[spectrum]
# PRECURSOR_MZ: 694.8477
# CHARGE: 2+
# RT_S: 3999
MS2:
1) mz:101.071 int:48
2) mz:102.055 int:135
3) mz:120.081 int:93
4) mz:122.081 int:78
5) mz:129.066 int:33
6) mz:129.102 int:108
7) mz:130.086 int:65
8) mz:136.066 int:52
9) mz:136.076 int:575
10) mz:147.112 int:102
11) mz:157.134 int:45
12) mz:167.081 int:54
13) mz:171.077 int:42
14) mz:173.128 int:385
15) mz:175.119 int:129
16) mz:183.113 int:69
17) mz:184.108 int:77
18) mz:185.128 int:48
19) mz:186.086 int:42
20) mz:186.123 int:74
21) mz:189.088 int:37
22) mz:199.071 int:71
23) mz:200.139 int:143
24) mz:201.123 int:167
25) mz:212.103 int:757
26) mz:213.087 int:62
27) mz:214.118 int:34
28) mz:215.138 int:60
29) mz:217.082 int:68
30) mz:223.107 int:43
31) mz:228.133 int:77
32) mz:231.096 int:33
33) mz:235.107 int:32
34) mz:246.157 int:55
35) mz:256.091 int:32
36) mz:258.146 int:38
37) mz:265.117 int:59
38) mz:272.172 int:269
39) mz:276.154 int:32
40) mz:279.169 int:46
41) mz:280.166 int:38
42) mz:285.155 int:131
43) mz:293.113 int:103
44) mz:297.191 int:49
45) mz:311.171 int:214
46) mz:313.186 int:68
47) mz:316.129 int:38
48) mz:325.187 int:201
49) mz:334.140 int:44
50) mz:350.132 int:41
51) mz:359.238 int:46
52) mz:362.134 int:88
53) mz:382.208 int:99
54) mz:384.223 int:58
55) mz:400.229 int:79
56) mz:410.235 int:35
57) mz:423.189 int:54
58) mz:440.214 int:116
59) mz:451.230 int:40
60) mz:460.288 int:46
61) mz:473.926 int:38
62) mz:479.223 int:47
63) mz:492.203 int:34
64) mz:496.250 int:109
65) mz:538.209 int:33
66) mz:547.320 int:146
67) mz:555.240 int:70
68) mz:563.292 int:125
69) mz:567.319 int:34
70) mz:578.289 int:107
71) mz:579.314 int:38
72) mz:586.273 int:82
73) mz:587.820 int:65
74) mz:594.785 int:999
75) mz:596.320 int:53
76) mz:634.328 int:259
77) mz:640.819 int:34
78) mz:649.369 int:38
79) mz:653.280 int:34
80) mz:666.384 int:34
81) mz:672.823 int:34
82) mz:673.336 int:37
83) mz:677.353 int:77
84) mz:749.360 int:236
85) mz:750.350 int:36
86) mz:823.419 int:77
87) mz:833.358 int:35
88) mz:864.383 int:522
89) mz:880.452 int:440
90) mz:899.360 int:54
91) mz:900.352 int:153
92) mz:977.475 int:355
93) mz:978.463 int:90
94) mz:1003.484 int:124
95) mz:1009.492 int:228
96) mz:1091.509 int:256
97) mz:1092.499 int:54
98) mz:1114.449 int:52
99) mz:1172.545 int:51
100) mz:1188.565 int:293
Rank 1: SLPNIDDAYQPR
P(correct): 0.90
Modifications: none
Chemical formula: C60H93N17O21
Share of listed intensity explained: 55%
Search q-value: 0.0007
Protein match: Pachytene checkpoint protein 2 homolog (AXG93_3719s1200, A0A176VP42)
Protein positions: 45-56
Neutral mass: 1387.681 Da
Order not fixed by the main ion series: S1-L2
Ions assigned: 101.071 is immonium Q; 136.076 is immonium Y; 173.128 is a2; 175.119 is y1; 183.113 is b2-H2O; 184.108 is internal-PN-CO; 200.139 is internal-NI-CO; 201.123 is b2; 212.103 is internal-PN; 228.133 is internal-NI; 235.107 is internal-AY; 272.172 is y2; 280.166 is b3-H2O; 325.187 is internal-LPN; 350.132 is internal-DAY; 400.229 is y3; 440.214 is internal-PNID; 555.240 is internal-PNIDD; 563.292 is y4; 586.273 is y10-NH3²⁺; 594.785 is y10²⁺; 634.328 is y5; 749.360 is y6; 864.383 is y7; 977.475 is y8; 1091.509 is y9; 1188.565 is y10
Probably mixed in: ESYEGEFSTIAR, charge 2, m/z 694.82; its peaks: 217.082 is b2; 246.157 is y2; 359.238 is y3; 460.288 is y4; 547.320 is y5; 880.452 is y8; 1009.492 is y9

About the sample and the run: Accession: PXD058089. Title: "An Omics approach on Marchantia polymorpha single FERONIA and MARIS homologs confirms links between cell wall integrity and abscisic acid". Sampled organism(s): Marchantia polymorpha. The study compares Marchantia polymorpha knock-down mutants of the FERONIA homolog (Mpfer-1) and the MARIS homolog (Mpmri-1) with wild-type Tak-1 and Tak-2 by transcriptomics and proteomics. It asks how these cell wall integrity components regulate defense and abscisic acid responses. The digestion used trypsin. For these measurements the instrument was Q Exactive Plus and fragmentation was done by HCD.